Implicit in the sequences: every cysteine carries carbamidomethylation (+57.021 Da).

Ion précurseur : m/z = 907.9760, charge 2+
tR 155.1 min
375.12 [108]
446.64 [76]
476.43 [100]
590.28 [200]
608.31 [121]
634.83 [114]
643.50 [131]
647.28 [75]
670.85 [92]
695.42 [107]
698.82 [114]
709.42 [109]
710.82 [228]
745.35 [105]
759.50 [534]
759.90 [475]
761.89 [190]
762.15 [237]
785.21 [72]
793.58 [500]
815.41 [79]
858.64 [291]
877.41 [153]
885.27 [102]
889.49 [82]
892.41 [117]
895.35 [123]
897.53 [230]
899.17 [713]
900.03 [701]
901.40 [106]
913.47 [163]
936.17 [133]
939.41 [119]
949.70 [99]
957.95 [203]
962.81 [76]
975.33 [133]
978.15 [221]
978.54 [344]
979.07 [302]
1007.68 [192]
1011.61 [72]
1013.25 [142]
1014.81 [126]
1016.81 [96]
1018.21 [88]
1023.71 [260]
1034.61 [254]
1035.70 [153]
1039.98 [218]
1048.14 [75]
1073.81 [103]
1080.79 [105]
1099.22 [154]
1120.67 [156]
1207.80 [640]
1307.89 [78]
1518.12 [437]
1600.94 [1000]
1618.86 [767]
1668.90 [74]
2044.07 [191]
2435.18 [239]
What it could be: {"VPTPNVSIVDFVATVEK": "very high"}
Share of listed intensity explained: 41%; Bonds covered: 9 of 16; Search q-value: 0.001; Measured neutral mass: 1813.937 Da; Order not fixed by the main ion series: P4-V6, V9-D10, F11-A13, T14-E16
Peak assignments: 476.43 [y(4)+] | 608.31 [b(6)+] | 695.42 [b(7)+] | 759.50 [y(14)++] | 793.58 [y(7)+] | 858.64 [y(16)++] | 899.17 [prec-H2O++] | 1007.68 [y(9)+] | 1120.67 [y(10)+] | 1207.80 [y(11)+] | 1518.12 [y(14)+] | 1600.94 [y(15)-H2O+] | 1618.86 [y(15)+] | 1668.90 [b(16)+]

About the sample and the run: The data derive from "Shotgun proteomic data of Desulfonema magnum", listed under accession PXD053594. The analysed material came from Desulfonema magnum str. Montpellier. Conditions of this sample: material: cells; medium: succinate; extract: whole-cell lysate, in-solution tryptic digest (shotgun). For digestion, trypsin was used. The mass spectrometer used for acquisition was Bruker Daltonics amaZon series. The fragment scans are low resolution (about ±0.5 m/z).